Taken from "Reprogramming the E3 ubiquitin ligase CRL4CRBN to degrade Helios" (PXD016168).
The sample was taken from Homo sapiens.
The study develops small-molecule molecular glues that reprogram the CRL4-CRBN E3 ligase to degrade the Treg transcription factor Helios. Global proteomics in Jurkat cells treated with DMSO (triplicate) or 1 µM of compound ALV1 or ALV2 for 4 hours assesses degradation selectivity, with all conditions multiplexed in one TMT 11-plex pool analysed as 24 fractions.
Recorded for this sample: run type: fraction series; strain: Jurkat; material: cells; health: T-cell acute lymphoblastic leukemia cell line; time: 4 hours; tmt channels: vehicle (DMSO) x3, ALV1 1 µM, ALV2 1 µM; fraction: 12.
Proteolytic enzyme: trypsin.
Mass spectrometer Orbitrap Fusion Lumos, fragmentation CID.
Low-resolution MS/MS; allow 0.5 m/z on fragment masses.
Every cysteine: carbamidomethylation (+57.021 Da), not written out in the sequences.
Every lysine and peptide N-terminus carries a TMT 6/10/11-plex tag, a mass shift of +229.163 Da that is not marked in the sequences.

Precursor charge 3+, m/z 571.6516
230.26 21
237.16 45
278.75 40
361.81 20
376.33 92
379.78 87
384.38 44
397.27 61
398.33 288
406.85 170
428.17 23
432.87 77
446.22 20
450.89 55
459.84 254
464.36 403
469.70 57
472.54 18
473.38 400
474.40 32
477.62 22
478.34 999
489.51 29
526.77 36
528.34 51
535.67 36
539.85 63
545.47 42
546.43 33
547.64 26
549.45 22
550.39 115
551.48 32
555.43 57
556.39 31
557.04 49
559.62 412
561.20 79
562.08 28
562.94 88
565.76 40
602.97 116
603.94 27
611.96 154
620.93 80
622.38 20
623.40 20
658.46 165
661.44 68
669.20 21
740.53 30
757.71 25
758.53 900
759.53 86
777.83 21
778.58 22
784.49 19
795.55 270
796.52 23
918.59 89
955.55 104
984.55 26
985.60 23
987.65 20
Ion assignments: {"376.33": "y(1)", "379.78": "y(5) 2+", "398.33": "b(5) 2+", "459.84": "y(6) 2+", "473.38": "y(2)", "474.40": "y(2) 13C", "478.34": "b(6) 2+", "528.34": "y(7) 2+", "611.96": "b(9)-H2O 2+", "620.93": "b(9) 2+", "658.46": "b(4)", "661.44": "y(4)", "740.53": "y(5)-H2O", "758.53": "y(5)", "759.53": "y(5) 13C", "795.55": "b(5)", "796.52": "b(5) 13C", "918.59": "y(6)", "955.55": "b(6)"}
Likeliest peptide: SLEVHCPSTPK
Assignment confidence: 0.99
Mods: only the fixed ones; Calculated monoisotopic mass: 1711.9333 Da; Precursor mass error: -0.2 ppm; Bond coverage: 6 of 10; Organism: Homo sapiens; Order not shown by the fragments: S1-V4, S8-T9